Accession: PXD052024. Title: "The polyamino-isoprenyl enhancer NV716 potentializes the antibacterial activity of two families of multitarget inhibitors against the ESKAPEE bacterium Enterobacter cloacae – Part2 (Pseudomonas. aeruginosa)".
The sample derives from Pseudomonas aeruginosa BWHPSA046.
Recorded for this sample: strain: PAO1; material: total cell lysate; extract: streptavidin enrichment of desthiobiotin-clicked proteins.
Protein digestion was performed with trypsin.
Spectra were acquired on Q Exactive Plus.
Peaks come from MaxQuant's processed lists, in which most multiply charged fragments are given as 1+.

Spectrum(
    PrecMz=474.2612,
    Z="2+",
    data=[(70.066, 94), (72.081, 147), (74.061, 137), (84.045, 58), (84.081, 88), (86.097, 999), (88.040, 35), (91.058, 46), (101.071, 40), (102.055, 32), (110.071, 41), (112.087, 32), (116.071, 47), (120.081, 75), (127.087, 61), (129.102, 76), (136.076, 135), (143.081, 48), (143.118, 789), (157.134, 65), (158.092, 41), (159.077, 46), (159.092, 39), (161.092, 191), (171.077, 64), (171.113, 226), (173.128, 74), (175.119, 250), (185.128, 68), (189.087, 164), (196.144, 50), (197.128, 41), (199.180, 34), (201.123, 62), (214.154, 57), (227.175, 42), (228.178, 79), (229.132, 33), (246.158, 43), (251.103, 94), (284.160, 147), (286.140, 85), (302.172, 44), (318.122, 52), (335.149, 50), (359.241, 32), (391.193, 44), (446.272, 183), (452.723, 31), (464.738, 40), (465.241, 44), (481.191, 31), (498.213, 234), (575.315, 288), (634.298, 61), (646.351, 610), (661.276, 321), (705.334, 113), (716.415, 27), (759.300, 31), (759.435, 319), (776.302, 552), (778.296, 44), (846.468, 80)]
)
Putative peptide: TSLAESIAR
Certainty: very high
Modified residues: none; Chemical formula: C39H70N12O15; Backbone bonds with an ion: 8 of 8; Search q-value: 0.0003; Neutral mass: 946.508 Da
Fragment ions: a1 (74.061), immonium E-H2O (84.045), immonium L/I (86.097), immonium E (102.055), immonium R-NH3 (112.087), internal LA-CO (157.134), y1-NH3 (158.092), a2 (161.092), b2-H2O (171.077), internal SL-CO (173.128), y1 (175.119), internal LA (185.128), b2 (189.087), internal SL (201.123), y2-NH3 (229.132), y2 (246.158), b3-H2O (284.160), b3 (302.172), y3 (359.241), y4 (446.272), y5 (575.315), y6 (646.351), y7 (759.435), y8 (846.468)